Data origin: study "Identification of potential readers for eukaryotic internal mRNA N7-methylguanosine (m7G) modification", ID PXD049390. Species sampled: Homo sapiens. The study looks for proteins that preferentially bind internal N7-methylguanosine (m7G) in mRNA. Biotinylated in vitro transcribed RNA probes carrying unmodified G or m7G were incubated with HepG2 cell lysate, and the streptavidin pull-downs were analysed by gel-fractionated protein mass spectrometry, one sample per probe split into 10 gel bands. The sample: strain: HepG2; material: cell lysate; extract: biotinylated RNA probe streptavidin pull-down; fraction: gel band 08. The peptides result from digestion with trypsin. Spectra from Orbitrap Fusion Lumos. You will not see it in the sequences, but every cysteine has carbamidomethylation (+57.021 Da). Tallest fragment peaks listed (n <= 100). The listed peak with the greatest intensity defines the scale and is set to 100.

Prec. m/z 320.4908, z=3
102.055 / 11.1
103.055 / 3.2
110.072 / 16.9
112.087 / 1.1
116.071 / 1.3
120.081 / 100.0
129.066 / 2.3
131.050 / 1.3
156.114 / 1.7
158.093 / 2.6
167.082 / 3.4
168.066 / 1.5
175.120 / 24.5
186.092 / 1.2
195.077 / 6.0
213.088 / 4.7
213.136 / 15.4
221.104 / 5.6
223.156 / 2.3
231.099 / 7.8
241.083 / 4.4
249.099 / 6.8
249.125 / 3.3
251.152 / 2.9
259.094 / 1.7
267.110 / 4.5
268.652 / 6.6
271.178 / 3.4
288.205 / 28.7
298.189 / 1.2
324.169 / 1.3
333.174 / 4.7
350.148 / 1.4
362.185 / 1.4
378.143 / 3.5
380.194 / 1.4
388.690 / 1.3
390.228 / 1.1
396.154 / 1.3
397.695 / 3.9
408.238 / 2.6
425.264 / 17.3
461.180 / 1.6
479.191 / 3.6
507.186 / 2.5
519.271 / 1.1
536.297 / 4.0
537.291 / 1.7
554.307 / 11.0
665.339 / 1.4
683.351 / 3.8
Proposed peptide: EFEEHLR (uncertain, 50%); else EFEELHR (outside chance, 20%)
The peaks leave doubt about the order of one residue pair.
Explained peaks for the leading candidate:
102.055	a1+
110.072	H immonium
112.087	R-NH3 immonium
120.081	F immonium
158.093	y1-NH3+
175.120	y1+
213.136	y3++
223.156	internal HL-CO
231.099	internal EE-CO
241.083	internal EE-H2O
249.099	internal EH-H2O
249.125	a2+
251.152	internal HL
259.094	internal EE
267.110	internal EH
268.652	y4-H2O++
271.178	y2-NH3+
288.205	y2+
333.174	y5-H2O++
362.185	internal EHL-H2O
378.143	internal EEH-H2O
380.194	internal EHL
396.154	internal EEH
408.238	y3-NH3+
425.264	y3+
536.297	y4-H2O+
554.307	y4+
665.339	y5-H2O+
683.351	y5+